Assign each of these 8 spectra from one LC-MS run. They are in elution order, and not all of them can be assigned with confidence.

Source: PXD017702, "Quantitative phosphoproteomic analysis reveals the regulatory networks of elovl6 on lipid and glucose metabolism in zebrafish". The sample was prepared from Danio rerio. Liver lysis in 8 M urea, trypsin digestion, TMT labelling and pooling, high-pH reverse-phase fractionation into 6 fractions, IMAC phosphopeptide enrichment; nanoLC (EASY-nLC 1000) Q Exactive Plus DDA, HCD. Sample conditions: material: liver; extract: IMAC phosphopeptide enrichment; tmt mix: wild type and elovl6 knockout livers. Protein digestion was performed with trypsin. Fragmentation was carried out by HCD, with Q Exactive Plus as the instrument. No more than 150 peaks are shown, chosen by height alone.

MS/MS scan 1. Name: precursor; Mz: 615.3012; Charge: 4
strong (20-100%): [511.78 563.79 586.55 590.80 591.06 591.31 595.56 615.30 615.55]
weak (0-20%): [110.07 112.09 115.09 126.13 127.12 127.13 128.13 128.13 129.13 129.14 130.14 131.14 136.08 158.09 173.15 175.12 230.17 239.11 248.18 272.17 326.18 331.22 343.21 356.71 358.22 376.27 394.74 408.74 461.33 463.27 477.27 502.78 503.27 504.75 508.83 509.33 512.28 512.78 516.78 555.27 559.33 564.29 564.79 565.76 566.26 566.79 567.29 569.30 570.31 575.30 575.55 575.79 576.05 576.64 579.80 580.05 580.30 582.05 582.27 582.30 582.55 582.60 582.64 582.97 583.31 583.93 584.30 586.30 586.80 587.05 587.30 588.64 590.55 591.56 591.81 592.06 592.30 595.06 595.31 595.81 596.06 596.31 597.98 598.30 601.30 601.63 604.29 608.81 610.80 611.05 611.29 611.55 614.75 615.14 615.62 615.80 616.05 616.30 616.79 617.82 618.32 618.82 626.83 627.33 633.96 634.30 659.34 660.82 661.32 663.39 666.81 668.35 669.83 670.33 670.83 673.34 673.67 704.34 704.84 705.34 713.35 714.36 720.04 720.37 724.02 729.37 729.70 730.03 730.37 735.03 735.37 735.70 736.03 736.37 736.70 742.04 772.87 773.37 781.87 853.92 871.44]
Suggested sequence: [+229.1629]-TLDRTHS[+79.9663]PDTHYRPEPAR - 0.99
Chemical formula: C99[13C]4H162N32[15N]O35P | Calculated monoisotopic mass: 2457.1753 Da | Neutral mass: 2457.176 Da
Ion assignments: 110.07: immonium H; 112.09: immonium R-NH3; 126.13: tag reporter; 127.12: tag reporter; 127.13: tag reporter; 128.13: tag reporter; 128.13: tag reporter; 129.13: tag reporter; 129.14: tag reporter; 130.14: tag reporter; 131.14: tag reporter; 136.08: immonium Y; 158.09: y1-NH3; 175.12: y1; 230.17: intact tag; 239.11: internal TH; 326.18: y3-NH3; 331.22: b1; 343.21: y3; 358.22: b4^2+; 408.74: b5^2+; 477.27: b6^2+; 504.75: y8-NH3^2+; 511.78: b7-H3PO4^2+; 512.28: b7-H3PO4^2+ isotope; 512.78: b7-H3PO4^2+ 2nd isotope; 555.27: y9-NH3^2+; 559.33: b3; 563.79: y9^2+; 564.29: y9^2+ isotope; 564.79: y9^2+ 2nd isotope; 569.30: y5; 570.31: y5 isotope; 590.80: p-H3PO4^4+; 591.06: p-H3PO4^4+ isotope; 591.31: p-H3PO4^4+ 2nd isotope; 591.56: p-H3PO4^4+ 3rd isotope; 610.80: p-H2O^4+; 611.05: p-NH3^4+; 611.29: p-NH3^4+ isotope; 611.55: p-NH3^4+ 2nd isotope; 615.30: p^4+; 615.55: p^4+ isotope; 615.80: p^4+ 2nd isotope; 616.05: p^4+ 3rd isotope; 617.82: b9-H3PO4^2+; 618.32: b9-H3PO4^2+ isotope; 618.82: b9-H3PO4^2+ 2nd isotope; 633.96: y15^3+; 634.30: y15^3+ isotope; 660.82: y11-H2O^2+; 661.32: y11-NH3^2+; 666.81: b9^2+; 668.35: b10-H3PO4^2+; 669.83: y11^2+; 670.33: y11^2+ isotope; 670.83: y11^2+ 2nd isotope; 704.34: y12-H3PO4^2+; 704.84: y12-H3PO4^2+ isotope; 705.34: y12-H3PO4^2+ 2nd isotope; 772.87: y13-H3PO4^2+; 773.37: y13-H3PO4^2+ isotope; 871.44: y7-NH3

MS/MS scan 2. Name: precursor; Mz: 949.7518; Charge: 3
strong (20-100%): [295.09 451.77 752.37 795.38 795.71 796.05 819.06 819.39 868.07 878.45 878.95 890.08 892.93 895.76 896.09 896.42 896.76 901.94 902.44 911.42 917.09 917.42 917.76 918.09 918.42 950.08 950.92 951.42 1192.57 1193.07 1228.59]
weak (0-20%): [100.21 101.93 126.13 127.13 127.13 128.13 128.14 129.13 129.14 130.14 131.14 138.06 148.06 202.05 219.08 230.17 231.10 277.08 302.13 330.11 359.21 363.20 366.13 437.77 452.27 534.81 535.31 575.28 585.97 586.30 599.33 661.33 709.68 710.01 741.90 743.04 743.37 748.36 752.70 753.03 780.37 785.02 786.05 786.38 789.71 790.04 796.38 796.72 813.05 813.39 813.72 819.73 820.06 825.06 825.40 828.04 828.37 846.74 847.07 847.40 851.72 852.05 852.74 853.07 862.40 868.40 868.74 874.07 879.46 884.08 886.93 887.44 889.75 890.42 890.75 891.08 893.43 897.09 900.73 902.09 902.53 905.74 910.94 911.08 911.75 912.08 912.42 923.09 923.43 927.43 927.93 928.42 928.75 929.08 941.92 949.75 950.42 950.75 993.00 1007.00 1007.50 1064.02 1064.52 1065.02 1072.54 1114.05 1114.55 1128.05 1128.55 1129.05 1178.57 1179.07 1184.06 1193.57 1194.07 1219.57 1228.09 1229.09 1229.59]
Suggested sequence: [+229.1629]-EGK[+229.1629]EPS[+79.9663]EERSADQENQEAM[+15.9949]E - 0.99
Chemical formula: C105[13C]8H182N29[15N]2O50PS | Calculated monoisotopic mass: 2846.2319 Da | Neutral mass: 2846.234 Da
Ion assignments: 126.13: tag reporter; 127.13: tag reporter; 127.13: tag reporter; 128.13: tag reporter; 128.14: tag reporter; 129.13: tag reporter; 129.14: tag reporter; 130.14: tag reporter; 131.14: tag reporter; 148.06: y1; 230.17: intact tag; 231.10: y2-CH4SO; 277.08: y2-H2O; 295.09: y2; 302.13: y3-CH4SO; 359.21: b1; 366.13: y3; 451.77: b4^2+; 452.27: b4^2+ isotope; 534.81: b6-H3PO4^2+; 535.31: b6-H3PO4^2+ isotope; 575.28: b6-NH3^2+; 599.33: b7-H3PO4^2+; 741.90: b9-H3PO4^2+; 878.45: b12-H3PO4^2+; 878.95: b12-H3PO4^2+ isotope; 902.53: b4; 917.09: p-H3PO4^3+; 917.42: p-H3PO4^3+ isotope; 917.76: p-H3PO4^3+ 2nd isotope; 918.09: p-H3PO4^3+ 3rd isotope; 927.43: b12^2+; 927.93: b12^2+ isotope; 928.42: p-CH4SO^3+; 928.75: p-CH4SO^3+ isotope; 929.08: p-CH4SO^3+ 2nd isotope; 949.75: p^3+; 950.08: p^3+ isotope; 950.42: p^3+ 2nd isotope; 950.75: p^3+ 3rd isotope; 1007.00: b14-H3PO4^2+; 1007.50: b14-H3PO4^2+ isotope; 1064.02: b15-H3PO4^2+; 1064.52: b15-H3PO4^2+ isotope; 1065.02: b15-H3PO4^2+ 2nd isotope; 1128.05: b16-H3PO4^2+; 1128.55: b16-H3PO4^2+ isotope; 1129.05: b16-H3PO4^2+ 2nd isotope; 1192.57: b17-H3PO4^2+; 1193.07: b17-H3PO4^2+ isotope; 1193.57: b17-H3PO4^2+ 2nd isotope; 1194.07: b17-H3PO4^2+ 3rd isotope; 1228.09: b18-H3PO4^2+; 1228.59: b18-H3PO4^2+ isotope; 1229.09: b18-H3PO4^2+ 2nd isotope; 1229.59: b18-H3PO4^2+ 3rd isotope

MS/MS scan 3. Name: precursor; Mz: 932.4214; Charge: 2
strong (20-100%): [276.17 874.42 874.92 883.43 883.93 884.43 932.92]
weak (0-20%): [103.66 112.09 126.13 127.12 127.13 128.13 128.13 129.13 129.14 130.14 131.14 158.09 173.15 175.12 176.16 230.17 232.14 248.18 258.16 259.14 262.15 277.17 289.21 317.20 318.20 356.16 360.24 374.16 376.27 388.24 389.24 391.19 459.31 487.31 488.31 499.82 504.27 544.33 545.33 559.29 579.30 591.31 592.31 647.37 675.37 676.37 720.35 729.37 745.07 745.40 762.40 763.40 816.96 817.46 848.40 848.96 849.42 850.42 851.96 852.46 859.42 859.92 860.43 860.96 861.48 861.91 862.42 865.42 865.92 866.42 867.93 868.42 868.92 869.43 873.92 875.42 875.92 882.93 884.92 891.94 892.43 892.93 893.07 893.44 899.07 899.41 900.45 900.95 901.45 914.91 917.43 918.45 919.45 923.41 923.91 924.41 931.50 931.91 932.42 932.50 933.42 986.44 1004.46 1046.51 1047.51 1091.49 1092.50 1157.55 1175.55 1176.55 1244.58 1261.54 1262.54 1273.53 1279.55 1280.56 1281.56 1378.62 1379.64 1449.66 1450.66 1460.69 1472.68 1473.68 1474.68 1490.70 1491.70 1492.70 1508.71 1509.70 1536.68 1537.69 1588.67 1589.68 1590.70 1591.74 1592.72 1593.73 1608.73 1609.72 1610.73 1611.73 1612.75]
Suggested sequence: [+229.1629]-SAVGMSSS[+79.9663]QESIDTR - 0.75; alternatively [+229.1629]-SAVGMSS[+79.9663]SQESIDTR - 0.20
Neutral mass: 1862.828 Da
Ion assignments under the best match: 112.09: immonium R-NH3; 126.13: tag reporter; 127.12: tag reporter; 127.13: tag reporter; 128.13: tag reporter; 128.13: tag reporter; 129.13: tag reporter; 129.14: tag reporter; 130.14: tag reporter; 131.14: tag reporter; 158.09: y1-NH3; 175.12: y1; 230.17: intact tag; 258.16: y2-H2O; 259.14: y2-NH3; 276.17: y2; 277.17: y2 isotope; 289.21: a1; 317.20: b1; 318.20: b1 isotope; 360.24: a2; 374.16: y3-NH3; 388.24: b2; 389.24: b2 isotope; 391.19: y3; 459.31: a3; 487.31: b3; 488.31: b3 isotope; 504.27: y4; 544.33: b4; 545.33: b4 isotope; 591.31: y5; 592.31: y5 isotope; 647.37: a5; 675.37: b5; 676.37: b5 isotope; 720.35: y6; 762.40: b6; 763.40: b6 isotope; 848.40: y7; 883.43: p-H3PO4^2+; 883.93: p-H3PO4^2+ isotope; 884.43: p-H3PO4^2+ 2nd isotope; 884.92: p-H3PO4^2+ 3rd isotope; 917.43: y8-H3PO4; 918.45: b8-H3PO4; 919.45: b8-H3PO4 isotope; 923.41: p-H2O^2+; 923.91: p-NH3^2+; 924.41: p-NH3^2+ isotope; 932.42: p^2+; 932.92: p^2+ isotope; 933.42: p^2+ 2nd isotope; 1004.46: y9-H3PO4; 1046.51: b9-H3PO4; 1047.51: b9-H3PO4 isotope; 1091.49: y10-H3PO4; 1092.50: y10-H3PO4 isotope; 1175.55: b10-H3PO4; 1176.55: b10-H3PO4 isotope; 1273.53: b10; 1279.55: y12-H3PO4; 1280.56: y12-H3PO4 isotope; 1281.56: y12-H3PO4 2nd isotope; 1378.62: y13-H3PO4; 1449.66: y14-H3PO4; 1450.66: y14-H3PO4 isotope; 1490.70: b13-H3PO4; 1491.70: b13-H3PO4 isotope; 1492.70: b13-H3PO4 2nd isotope; 1588.67: b13; 1589.68: b13 isotope; 1591.74: b14-H3PO4

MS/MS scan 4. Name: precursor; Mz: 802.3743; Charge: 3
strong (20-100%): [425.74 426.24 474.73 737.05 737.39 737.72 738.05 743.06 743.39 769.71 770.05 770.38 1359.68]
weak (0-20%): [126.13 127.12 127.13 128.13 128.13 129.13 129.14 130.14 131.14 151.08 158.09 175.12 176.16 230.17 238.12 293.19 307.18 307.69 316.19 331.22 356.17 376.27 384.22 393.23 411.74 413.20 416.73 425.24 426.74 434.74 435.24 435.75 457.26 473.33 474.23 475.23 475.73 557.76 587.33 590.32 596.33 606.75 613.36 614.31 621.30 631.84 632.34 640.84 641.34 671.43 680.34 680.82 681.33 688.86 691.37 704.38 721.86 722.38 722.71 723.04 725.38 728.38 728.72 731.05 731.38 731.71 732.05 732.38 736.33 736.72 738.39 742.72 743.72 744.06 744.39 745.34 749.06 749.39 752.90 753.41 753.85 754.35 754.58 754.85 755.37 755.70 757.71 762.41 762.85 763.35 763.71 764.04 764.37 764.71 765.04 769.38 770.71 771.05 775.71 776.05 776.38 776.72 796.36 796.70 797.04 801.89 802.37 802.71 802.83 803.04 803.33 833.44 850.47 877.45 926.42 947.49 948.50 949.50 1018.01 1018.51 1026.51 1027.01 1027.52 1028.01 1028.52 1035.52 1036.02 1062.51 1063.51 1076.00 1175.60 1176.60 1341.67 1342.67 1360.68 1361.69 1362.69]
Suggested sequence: [+229.1629]-TGS[+79.9663]RPGT[+79.9663]PSIDNAATSNTLR - 0.90; alternatively [+229.1629]-T[+79.9663]GSRPGT[+79.9663]PSIDNAATSNTLR - 0.10
Chemical formula: C89[13C]4H160N29[15N]O40P2 | Calculated monoisotopic mass: 2404.0988 Da | Neutral mass: 2404.101 Da
Ion assignments under the best match: 126.13: tag reporter; 127.12: tag reporter; 127.13: tag reporter; 128.13: tag reporter; 128.13: tag reporter; 129.13: tag reporter; 129.14: tag reporter; 130.14: tag reporter; 131.14: tag reporter; 158.09: y1-NH3; 175.12: y1; 230.17: intact tag; 307.18: b4-H3PO4^2+; 307.69: b4-H3PO4^2+ isotope; 331.22: b1; 356.17: b4^2+; 384.22: b6-H3PO4^2+; 413.20: internal PSID; 457.26: b3-H3PO4; 474.73: b7-H3PO4^2+; 475.23: b7-H3PO4^2+ isotope; 475.73: b7-H3PO4^2+ 2nd isotope; 590.32: y5; 606.75: b9-H2O^2+; 613.36: b4-H3PO4; 680.34: y13^2+; 680.82: b11-H3PO4^2+; 681.33: b11-H3PO4^2+ isotope; 691.37: y6; 721.86: y14-H3PO4^2+; 762.41: y7; 769.71: p-H3PO4^3+; 770.05: p-H3PO4^3+ isotope; 770.38: p-H3PO4^3+ 2nd isotope; 770.71: p-H3PO4^3+ 3rd isotope; 796.36: p-H2O^3+; 796.70: p-H2O^3+ isotope; 797.04: p-H2O^3+ 2nd isotope; 802.37: p^3+; 802.71: p^3+ isotope; 803.04: p^3+ 2nd isotope; 833.44: y8; 947.49: y9; 948.50: y9 isotope; 949.50: y9 2nd isotope; 1062.51: y10; 1063.51: y10 isotope; 1175.60: y11; 1176.60: y11 isotope; 1341.67: y13-H2O; 1342.67: y13-NH3; 1359.68: y13; 1360.68: y13 isotope; 1361.69: y13 2nd isotope; 1362.69: y13 3rd isotope

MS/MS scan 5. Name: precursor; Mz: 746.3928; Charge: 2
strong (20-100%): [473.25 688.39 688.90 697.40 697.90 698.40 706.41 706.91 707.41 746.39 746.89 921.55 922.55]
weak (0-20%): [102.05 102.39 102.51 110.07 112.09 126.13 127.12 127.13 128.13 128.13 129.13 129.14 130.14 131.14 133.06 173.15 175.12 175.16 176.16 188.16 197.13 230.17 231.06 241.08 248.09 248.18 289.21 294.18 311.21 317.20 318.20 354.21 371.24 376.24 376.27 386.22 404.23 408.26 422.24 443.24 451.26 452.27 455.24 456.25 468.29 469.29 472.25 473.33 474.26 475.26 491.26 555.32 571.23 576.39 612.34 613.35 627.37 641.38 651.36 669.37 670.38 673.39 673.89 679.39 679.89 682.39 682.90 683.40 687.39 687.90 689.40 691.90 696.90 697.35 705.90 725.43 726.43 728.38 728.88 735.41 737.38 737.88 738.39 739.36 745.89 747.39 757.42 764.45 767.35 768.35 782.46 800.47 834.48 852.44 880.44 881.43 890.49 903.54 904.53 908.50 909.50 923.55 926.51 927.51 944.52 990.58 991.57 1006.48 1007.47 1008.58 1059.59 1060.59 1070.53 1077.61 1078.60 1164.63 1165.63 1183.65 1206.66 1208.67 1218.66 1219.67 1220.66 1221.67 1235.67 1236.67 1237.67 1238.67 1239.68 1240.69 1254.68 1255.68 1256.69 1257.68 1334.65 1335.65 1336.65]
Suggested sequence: [+229.1629]-SSS[+79.9663]PVIGSPPVR - 0.98
Chemical formula: C59[13C]4H108N16[15N]O22P | Calculated monoisotopic mass: 1490.7697 Da | Neutral mass: 1490.771 Da
Ion assignments: 112.09: immonium R-NH3; 126.13: tag reporter; 127.12: tag reporter; 127.13: tag reporter; 128.13: tag reporter; 128.13: tag reporter; 129.13: tag reporter; 129.14: tag reporter; 130.14: tag reporter; 131.14: tag reporter; 175.12: y1; 197.13: internal PV; 230.17: intact tag; 289.21: a1; 294.18: internal PPV; 317.20: b1; 318.20: b1 isotope; 354.21: y3-NH3; 371.24: y3; 376.24: a2; 386.22: b2-H2O; 404.23: b2; 451.26: y4-NH3; 452.27: y4-NH3 isotope; 468.29: y4; 469.29: y4 isotope; 473.25: b3-H3PO4; 474.26: b3-H3PO4 isotope; 475.26: b3-H3PO4 2nd isotope; 555.32: y5; 571.23: b3; 612.34: y6; 613.35: y6 isotope; 669.37: b5-H3PO4; 670.38: b5-H3PO4 isotope; 697.40: p-H3PO4^2+; 697.90: p-H3PO4^2+ isotope; 698.40: p-H3PO4^2+ 2nd isotope; 725.43: y7; 726.43: y7 isotope; 737.38: p-H2O^2+; 737.88: p-H2O^2+ isotope; 738.39: p-H2O^2+ 2nd isotope; 739.36: a5; 746.39: p^2+; 746.89: p^2+ isotope; 747.39: p^2+ 2nd isotope; 767.35: b5; 768.35: b5 isotope; 782.46: b6-H3PO4; 852.44: a6; 880.44: b6; 881.43: b6 isotope; 903.54: y9-H2O; 921.55: y9; 922.55: y9 isotope; 923.55: y9 2nd isotope; 926.51: b8-H3PO4; 927.51: b8-H3PO4 isotope; 990.58: y10-H3PO4; 991.57: y10-H3PO4 isotope; 1006.48: b8-H2O; 1007.47: b8-H2O isotope; 1070.53: y10-H2O; 1077.61: y11-H3PO4; 1078.60: y11-H3PO4 isotope

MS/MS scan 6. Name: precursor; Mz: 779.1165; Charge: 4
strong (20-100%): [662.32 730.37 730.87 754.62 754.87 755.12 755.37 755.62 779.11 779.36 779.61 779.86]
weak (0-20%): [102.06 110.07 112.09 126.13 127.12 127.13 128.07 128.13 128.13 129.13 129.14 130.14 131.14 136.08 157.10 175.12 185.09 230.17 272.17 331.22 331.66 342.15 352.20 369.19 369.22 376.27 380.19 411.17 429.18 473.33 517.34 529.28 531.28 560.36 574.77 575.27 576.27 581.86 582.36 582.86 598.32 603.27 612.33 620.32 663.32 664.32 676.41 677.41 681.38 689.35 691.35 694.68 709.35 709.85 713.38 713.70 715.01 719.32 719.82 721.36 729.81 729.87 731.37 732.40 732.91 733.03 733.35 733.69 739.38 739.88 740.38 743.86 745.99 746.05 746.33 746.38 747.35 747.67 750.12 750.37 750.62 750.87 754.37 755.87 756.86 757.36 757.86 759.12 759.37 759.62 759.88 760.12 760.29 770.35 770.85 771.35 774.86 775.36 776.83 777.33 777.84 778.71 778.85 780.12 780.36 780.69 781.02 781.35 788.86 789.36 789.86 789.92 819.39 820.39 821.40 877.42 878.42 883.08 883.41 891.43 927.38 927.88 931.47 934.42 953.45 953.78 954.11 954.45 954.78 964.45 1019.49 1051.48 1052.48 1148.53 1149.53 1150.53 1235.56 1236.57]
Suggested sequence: [+229.1629]-EETTEDRDYS[+79.9663]DGEDEK[+229.1629]PPLPPR - 0.98
Chemical formula: C123[13C]8H204N31[15N]2O52P | Calculated monoisotopic mass: 3112.4280 Da | Neutral mass: 3112.437 Da
Ion assignments: 102.06: immonium E; 112.09: immonium R-NH3; 126.13: tag reporter; 127.12: tag reporter; 127.13: tag reporter; 128.13: tag reporter; 128.13: tag reporter; 129.13: tag reporter; 129.14: tag reporter; 130.14: tag reporter; 131.14: tag reporter; 136.08: immonium Y; 175.12: y1; 230.17: intact tag; 272.17: y2; 331.22: a1; 352.20: y3-NH3; 369.22: y3; 517.34: y7^2+; 581.86: y8^2+; 582.36: y8^2+ isotope; 582.86: y8^2+ 2nd isotope; 603.27: b8^2+; 676.41: y6; 677.41: y6 isotope; 719.32: b10-H3PO4^2+; 719.82: b10-H3PO4^2+ isotope; 732.40: y11^2+; 732.91: y11^2+ isotope; 754.62: p-H3PO4^4+; 754.87: p-H3PO4^4+ isotope; 755.12: p-H3PO4^4+ 2nd isotope; 755.37: p-H3PO4^4+ 3rd isotope; 774.86: p-NH3^4+; 776.83: b11-H3PO4^2+; 777.33: b11-H3PO4^2+ isotope; 777.84: b11-H3PO4^2+ 2nd isotope; 779.11: p^4+; 779.36: p^4+ isotope; 779.61: p^4+ 2nd isotope; 779.86: p^4+ 3rd isotope; 789.92: y12^2+; 819.39: b5; 927.38: b14-H3PO4^2+; 927.88: b14-H3PO4^2+ isotope; 934.42: b6

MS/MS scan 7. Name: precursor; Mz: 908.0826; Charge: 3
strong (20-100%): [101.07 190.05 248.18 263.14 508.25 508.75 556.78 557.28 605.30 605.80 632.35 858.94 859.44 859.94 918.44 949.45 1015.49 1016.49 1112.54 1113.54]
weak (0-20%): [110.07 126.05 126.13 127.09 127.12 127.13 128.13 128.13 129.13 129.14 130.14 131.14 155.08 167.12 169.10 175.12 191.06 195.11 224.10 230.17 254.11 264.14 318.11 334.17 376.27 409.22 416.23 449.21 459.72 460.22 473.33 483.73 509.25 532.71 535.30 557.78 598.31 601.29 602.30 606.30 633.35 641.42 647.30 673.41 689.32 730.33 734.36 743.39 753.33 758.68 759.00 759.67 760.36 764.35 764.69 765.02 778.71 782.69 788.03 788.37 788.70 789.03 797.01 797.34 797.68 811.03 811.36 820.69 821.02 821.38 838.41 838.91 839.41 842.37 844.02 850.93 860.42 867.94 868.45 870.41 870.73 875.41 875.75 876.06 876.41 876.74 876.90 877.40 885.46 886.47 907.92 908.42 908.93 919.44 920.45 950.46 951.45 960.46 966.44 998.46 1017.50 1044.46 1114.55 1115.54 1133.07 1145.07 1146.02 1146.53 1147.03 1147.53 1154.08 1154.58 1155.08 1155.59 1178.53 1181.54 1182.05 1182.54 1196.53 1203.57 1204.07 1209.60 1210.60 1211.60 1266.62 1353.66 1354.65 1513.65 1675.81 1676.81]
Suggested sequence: [+42.0106]-M[+15.9949]QPPPRTT[+79.9663]PPGASGPPPPSGGPNSFR - 0.75; alternatively [+42.0106]-M[+15.9949]QPPPRT[+79.9663]TPPGASGPPPPSGGPNSFR - 0.25
Neutral mass: 2721.226 Da
Ion assignments under the best match: 101.07: immonium Q; 126.13: tag reporter; 127.09: internal PG-CO; 127.12: tag reporter; 127.13: tag reporter; 128.13: tag reporter; 128.13: tag reporter; 129.13: tag reporter; 129.14: tag reporter; 130.14: tag reporter; 131.14: tag reporter; 155.08: internal PG; 167.12: internal PP-CO; 175.12: y1; 190.05: b1; 191.06: b1 isotope; 195.11: internal PP; 254.11: b2-CH4SO; 318.11: b2; 409.22: y3; 459.72: y9^2+; 460.22: y9^2+ isotope; 508.25: y10^2+; 508.75: y10^2+ isotope; 509.25: y10^2+ 2nd isotope; 556.78: y11^2+; 557.28: y11^2+ isotope; 557.78: y11^2+ 2nd isotope; 602.30: y5-H2O; 605.30: y12^2+; 605.80: y12^2+ isotope; 606.30: y12^2+ 2nd isotope; 730.33: internal PPPRTT[+79.9663]; 734.36: y7; 838.41: y18^2+; 838.91: y18^2+ isotope; 839.41: y18^2+ 2nd isotope; 918.44: y9; 919.44: y9 isotope; 920.45: y9 2nd isotope; 949.45: b8-H3PO4; 950.46: b8-H3PO4 isotope; 951.45: b8-H3PO4 2nd isotope; 998.46: y10-NH3; 1015.49: y10; 1016.49: y10 isotope; 1017.50: y10 2nd isotope; 1112.54: y11; 1113.54: y11 isotope; 1114.55: y11 2nd isotope; 1115.54: y11 3rd isotope; 1146.02: y23-NH3^2+; 1146.53: y23-NH3^2+ isotope; 1147.03: y23-NH3^2+ 2nd isotope; 1147.53: y23-NH3^2+ 3rd isotope; 1154.08: y24-H3PO4^2+; 1154.58: y24-H3PO4^2+ isotope; 1155.08: y24-H3PO4^2+ 2nd isotope; 1155.59: y24-H3PO4^2+ 3rd isotope; 1209.60: y12; 1210.60: y12 isotope; 1211.60: y12 2nd isotope; 1266.62: y13; 1513.65: b14; 1675.81: y18; 1676.81: y18 isotope

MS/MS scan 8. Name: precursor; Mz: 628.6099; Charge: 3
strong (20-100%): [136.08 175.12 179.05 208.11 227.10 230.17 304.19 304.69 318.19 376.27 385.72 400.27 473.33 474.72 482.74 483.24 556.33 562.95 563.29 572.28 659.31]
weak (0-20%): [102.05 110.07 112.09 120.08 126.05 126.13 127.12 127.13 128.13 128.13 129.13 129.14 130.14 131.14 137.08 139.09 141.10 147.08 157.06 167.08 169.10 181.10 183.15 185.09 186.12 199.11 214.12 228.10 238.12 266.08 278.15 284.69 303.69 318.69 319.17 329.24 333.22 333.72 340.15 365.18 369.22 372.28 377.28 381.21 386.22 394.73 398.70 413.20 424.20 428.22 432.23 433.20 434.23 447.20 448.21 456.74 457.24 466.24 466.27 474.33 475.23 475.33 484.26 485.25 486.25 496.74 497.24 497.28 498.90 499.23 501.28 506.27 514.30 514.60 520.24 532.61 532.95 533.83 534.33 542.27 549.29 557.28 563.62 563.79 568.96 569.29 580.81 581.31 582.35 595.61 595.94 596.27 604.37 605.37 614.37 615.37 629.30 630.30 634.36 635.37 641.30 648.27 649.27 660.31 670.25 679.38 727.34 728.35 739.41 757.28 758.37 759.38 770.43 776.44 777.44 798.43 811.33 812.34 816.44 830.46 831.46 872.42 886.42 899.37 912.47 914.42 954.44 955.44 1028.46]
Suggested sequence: [+229.1629]-GISS[+79.9663]PYNVSSGPSS[+79.9663]R - 0.45; alternatively [+229.1629]-GISS[+79.9663]PYNVSSGPS[+79.9663]SR - 0.35; alternatively [+229.1629]-GIS[+79.9663]SPYNVSSGPSS[+79.9663]R - 0.05; alternatively [+229.1629]-GIS[+79.9663]SPYNVSSGPS[+79.9663]SR - 0.05
Neutral mass: 1882.808 Da
Ion assignments under the best match: 112.09: immonium R-NH3; 126.13: tag reporter; 127.12: tag reporter; 127.13: tag reporter; 128.13: tag reporter; 128.13: tag reporter; 129.13: tag reporter; 129.14: tag reporter; 130.14: tag reporter; 131.14: tag reporter; 136.08: immonium Y; 137.08: immonium Y isotope; 175.12: y1; 230.17: intact tag; 372.28: a2; 400.27: b2; 428.22: y4-H3PO4; 485.25: y5-H3PO4; 486.25: y5-H3PO4 isotope; 556.33: b4-H3PO4; 572.28: y6-H3PO4; 659.31: y7-H3PO4; 660.31: y7-H3PO4 isotope; 670.25: y6; 757.28: y7; 758.37: y8-H3PO4; 759.38: y8-H3PO4 isotope; 816.44: b6-H3PO4; 872.42: y9-H3PO4; 886.42: a6; 914.42: b6; 1028.46: b7